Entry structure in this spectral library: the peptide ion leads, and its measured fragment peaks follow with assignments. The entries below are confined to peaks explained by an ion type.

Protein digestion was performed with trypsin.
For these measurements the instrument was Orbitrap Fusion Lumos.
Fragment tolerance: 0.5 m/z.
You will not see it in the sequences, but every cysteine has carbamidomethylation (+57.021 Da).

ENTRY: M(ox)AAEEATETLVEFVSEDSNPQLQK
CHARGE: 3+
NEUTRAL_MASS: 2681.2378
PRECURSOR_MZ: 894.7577
peak	Mass	intensity	Ion
1	219.12	8	b2
2	388.26	10	y3
3	419.28	8	b4
4	516.29	7	y4
5	581.77	25	b11++
6	613.39	63	y5
7	619.27	11	b6
8	646.43	8	b12++
9	727.37	16	y6
10	814.48	21	y7
11	831.43	15	b8-H2O
12	849.41	21	b8
13	877.49	10	b16++
14	912.40	7	y8-NH3
15	929.53	33	y8
16	932.50	36	b9-H2O
17	950.39	32	b9
18	1045.51	26	b10-H2O
19	1058.51	27	y9
20	1063.55	23	b10
21	1145.59	100	y10
22	1162.63	16	b11
23	1244.69	31	y11
24	1273.61	8	b12-H2O
25	1291.66	22	b12
26	1391.70	19	y12
27	1520.88	11	y13
28	1619.77	8	y14
ID confidence: fairly confident, 90%